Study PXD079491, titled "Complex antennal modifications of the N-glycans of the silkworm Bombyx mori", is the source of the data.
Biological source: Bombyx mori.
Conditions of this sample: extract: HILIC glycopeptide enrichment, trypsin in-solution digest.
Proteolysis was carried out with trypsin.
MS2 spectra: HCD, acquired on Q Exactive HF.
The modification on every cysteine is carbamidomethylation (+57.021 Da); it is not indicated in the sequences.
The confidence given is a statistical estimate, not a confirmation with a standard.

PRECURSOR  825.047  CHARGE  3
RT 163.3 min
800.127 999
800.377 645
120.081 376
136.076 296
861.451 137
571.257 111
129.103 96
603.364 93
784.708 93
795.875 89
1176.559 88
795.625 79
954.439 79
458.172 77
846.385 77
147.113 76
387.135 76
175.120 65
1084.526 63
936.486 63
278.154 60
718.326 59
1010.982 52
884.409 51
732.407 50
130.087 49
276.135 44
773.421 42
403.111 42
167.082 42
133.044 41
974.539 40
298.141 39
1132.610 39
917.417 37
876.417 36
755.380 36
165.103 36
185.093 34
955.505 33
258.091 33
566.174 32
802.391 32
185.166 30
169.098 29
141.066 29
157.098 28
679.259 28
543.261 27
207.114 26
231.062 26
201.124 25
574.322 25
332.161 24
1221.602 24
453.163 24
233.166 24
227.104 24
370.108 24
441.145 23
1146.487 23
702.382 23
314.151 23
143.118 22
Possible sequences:
1. DDGDYICTATSAAGTIEEPFAIR (fairly high)
Modified residues: only the fixed ones
Calculated mass: 2472.1115 Da
Cleavages seen: 10 of 22
Observed mass: 2472.119 Da
Labelled peaks: Imm-F at 120.081, Imm-Y at 136.076, y7 at 861.451, y5 at 603.364, y1 at 175.120, y20-H2O^2+ at 1084.526, y6 at 732.407, b4 at 403.111, Imm-C(cam) at 133.044, y8 at 974.539, y10 at 1132.610, b5 at 566.174, b6 at 679.259, b2 at 231.062